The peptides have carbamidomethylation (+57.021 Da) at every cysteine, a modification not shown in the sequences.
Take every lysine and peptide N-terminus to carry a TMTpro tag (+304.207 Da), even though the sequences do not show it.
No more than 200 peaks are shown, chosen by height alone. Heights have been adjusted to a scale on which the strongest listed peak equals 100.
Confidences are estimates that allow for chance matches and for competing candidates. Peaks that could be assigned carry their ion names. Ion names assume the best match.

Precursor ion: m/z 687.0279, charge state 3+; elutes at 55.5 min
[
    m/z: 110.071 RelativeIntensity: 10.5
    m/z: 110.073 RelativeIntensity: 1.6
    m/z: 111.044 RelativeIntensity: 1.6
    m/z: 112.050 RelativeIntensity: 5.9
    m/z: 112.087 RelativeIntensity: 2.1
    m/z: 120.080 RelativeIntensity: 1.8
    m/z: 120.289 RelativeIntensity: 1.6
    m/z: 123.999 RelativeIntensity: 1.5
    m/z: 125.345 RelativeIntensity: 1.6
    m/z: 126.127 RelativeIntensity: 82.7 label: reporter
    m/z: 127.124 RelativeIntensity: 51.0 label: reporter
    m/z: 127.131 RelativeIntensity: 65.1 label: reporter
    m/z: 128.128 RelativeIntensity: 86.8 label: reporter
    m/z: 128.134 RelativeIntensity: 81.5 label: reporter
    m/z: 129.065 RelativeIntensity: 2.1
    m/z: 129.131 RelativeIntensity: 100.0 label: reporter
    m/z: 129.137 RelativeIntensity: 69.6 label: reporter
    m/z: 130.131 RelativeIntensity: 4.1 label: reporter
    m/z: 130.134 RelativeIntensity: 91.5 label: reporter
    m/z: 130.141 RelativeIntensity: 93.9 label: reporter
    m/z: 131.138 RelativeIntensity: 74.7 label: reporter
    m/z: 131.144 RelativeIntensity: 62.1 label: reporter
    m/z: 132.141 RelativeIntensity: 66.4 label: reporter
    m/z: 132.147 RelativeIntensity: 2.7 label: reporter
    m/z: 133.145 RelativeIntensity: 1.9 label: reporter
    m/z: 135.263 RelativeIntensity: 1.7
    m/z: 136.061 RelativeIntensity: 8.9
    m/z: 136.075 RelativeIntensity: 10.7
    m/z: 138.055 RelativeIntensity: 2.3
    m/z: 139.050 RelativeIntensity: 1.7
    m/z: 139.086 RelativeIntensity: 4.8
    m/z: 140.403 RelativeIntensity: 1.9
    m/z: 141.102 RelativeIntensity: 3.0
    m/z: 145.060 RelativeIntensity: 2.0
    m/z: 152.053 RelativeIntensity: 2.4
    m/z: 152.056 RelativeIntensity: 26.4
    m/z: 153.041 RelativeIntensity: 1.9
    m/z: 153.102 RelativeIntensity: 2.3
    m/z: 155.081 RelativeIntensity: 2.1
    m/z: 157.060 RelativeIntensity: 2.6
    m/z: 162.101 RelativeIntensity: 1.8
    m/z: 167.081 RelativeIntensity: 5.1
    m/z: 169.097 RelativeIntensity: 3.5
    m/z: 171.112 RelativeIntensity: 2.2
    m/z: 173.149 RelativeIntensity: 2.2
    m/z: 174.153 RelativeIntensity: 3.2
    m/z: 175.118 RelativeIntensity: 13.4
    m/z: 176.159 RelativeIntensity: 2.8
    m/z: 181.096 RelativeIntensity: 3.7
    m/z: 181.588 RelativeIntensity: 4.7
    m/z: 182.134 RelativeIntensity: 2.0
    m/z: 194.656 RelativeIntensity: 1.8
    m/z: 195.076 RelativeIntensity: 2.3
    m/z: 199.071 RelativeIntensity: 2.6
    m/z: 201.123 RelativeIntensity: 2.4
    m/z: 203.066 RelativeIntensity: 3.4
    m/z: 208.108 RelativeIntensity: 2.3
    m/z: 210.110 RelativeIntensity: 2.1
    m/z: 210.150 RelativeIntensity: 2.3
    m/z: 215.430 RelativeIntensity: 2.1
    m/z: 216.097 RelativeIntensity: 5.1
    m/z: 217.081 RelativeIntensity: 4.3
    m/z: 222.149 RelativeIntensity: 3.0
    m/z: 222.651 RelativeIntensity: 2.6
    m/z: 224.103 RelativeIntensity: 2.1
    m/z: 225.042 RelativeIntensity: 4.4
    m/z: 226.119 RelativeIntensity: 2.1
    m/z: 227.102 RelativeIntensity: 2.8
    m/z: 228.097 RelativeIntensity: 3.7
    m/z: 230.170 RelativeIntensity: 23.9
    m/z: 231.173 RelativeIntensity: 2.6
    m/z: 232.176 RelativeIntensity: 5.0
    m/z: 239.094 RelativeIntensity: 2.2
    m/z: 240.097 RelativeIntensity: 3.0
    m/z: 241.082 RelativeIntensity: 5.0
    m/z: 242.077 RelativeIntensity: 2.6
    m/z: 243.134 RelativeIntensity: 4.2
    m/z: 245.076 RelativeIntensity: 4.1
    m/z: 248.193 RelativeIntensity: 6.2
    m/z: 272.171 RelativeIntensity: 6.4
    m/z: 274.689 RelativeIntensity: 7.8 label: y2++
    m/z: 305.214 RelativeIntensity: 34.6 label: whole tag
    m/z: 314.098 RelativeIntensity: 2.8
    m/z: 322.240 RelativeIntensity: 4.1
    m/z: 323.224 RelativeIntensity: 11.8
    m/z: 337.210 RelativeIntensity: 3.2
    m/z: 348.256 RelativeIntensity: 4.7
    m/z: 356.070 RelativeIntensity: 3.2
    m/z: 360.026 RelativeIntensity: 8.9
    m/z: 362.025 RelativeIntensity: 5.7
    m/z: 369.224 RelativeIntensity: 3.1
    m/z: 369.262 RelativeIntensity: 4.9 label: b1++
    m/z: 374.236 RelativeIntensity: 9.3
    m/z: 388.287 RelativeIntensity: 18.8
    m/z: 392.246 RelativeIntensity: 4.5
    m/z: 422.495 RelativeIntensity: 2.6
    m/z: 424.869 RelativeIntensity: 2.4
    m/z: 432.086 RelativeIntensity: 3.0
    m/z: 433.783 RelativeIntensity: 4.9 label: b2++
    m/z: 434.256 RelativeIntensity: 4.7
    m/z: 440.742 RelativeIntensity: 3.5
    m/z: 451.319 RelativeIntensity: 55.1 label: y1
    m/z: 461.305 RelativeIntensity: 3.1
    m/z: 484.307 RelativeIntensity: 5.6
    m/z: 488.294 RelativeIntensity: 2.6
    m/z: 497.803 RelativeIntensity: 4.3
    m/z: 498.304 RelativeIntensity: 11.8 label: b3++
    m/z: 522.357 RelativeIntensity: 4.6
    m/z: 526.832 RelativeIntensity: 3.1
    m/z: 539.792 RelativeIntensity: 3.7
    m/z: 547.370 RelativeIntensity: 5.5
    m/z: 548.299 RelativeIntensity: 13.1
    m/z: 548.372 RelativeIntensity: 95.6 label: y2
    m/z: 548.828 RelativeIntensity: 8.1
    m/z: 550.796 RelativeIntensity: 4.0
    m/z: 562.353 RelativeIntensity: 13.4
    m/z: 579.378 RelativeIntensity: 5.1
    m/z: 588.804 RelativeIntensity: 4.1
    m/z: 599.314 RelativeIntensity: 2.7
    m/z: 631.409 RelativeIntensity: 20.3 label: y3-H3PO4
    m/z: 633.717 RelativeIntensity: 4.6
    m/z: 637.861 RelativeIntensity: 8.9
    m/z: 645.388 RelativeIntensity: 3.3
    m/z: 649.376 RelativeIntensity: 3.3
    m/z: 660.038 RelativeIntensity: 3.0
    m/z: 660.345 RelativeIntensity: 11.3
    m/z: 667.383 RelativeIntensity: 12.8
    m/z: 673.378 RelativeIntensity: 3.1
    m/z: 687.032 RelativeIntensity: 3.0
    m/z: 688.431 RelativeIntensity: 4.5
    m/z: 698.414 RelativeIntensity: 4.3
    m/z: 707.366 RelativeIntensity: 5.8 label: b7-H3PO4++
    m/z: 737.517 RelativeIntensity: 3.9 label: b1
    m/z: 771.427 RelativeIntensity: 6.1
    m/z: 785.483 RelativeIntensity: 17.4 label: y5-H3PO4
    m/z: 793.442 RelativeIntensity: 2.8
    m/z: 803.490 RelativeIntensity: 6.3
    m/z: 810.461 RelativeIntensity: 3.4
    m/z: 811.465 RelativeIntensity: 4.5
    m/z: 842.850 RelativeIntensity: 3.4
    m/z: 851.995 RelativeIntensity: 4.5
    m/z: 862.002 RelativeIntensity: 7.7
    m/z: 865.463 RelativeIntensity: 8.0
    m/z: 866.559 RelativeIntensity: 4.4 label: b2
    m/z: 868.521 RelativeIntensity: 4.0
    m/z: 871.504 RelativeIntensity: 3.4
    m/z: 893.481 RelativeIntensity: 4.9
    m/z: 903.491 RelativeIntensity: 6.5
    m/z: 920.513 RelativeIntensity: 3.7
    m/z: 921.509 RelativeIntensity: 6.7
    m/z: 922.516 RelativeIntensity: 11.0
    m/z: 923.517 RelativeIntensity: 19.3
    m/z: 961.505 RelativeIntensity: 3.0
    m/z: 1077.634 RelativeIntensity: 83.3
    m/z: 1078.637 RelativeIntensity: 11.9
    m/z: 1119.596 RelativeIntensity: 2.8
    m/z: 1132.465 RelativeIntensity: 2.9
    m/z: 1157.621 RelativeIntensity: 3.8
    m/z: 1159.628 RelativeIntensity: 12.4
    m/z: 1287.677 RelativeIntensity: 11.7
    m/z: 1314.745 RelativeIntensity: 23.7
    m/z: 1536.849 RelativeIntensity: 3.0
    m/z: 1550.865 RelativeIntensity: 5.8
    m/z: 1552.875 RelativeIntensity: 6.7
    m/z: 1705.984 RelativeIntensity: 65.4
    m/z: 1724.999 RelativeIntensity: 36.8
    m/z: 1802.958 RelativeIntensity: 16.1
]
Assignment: KEET[Phospho]PGT[Phospho]PK, 99%
Chemical formula: C66[13C]21H148N14[15N]6O31P2; Precursor error: -0.1 ppm; Backbone bonds with an ion: 5 of 8; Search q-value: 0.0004; Protein match: Translocation protein SEC62 (Sec62, Q8BU14); Organism: Mus musculus; Neutral mass: 2058.062 Da; Order not shown by the fragments: T4-T7

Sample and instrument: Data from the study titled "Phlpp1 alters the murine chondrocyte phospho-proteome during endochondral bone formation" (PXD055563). Biological source: Mus musculus. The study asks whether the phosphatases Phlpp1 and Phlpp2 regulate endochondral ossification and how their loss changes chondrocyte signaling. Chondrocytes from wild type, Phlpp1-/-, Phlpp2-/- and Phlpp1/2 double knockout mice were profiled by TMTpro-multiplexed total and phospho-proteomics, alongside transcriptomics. Sample conditions: material: chondrocytes; extract: phosphopeptide enriched (Fe-NTA); fraction: 08. Protein cleavage by trypsin. MS used: Orbitrap Fusion Lumos.